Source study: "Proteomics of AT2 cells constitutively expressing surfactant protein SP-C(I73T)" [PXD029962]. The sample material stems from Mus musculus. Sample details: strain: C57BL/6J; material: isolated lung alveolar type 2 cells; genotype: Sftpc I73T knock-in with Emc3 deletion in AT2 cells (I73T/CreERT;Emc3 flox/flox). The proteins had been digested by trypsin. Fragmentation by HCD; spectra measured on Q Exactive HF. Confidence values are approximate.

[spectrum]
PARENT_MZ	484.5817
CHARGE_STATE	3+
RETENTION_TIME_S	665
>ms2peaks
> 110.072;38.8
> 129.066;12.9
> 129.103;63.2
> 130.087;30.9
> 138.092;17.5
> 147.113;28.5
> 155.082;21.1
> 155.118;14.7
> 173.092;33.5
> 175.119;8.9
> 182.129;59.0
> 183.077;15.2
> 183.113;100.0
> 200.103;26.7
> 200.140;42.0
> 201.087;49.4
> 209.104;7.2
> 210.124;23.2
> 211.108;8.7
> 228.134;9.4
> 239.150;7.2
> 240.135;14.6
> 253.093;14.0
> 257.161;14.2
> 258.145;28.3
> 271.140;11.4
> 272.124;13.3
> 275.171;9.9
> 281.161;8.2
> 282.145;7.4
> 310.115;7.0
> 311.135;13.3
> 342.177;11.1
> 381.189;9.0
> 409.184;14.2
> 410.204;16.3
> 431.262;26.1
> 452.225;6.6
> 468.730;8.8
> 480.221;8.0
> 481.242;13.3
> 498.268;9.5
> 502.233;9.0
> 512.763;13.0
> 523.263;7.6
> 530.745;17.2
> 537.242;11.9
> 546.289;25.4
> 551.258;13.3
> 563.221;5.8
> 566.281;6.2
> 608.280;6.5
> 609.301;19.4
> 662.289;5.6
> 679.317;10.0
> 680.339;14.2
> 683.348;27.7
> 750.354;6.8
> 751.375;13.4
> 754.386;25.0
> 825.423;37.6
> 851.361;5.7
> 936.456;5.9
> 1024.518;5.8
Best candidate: QVAEAQAAHDGVQK 0.99
Mods: none
Share of listed intensity explained: 69%
Bond coverage: 9 of 13
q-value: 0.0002
Species: Mus musculus
Measured neutral mass: 1450.723 Da
Order taken from the database: Q1-V2, A3-E4, A5-Q6, G11-V12
Annotated peaks:
110.07  imm(H)
129.10  y1-H2O
130.09  y1-NH3
138.09  y2^2
147.11  y1
173.09  int(AE-CO)
183.08  int(AE-H2O)
200.10  int(AQ)
200.14  a2
201.09  int(AE)
209.10  int(AH)
210.12  b2-H2O
211.11  b2-NH3
228.13  b2
253.09  int(HD)
257.16  y2-H2O
258.15  y2-NH3
271.14  int(AQA)
272.12  int(AEA)
275.17  y2
281.16  b3-H2O
282.15  b3-NH3
310.12  int(HDG)
342.18  y6^2
409.18  int(HDGV)
410.20  b4-H2O
431.26  y4
468.73  y9-NH3^2
481.24  b5-H2O
502.23  b10-H2O^2
512.76  y10^2
530.75  b11-H2O^2
546.29  y5
609.30  b6-H2O
680.34  b7-H2O
683.35  y6
751.38  b8-H2O
754.39  y7
825.42  y8
936.46  y9-NH3
1024.52  y10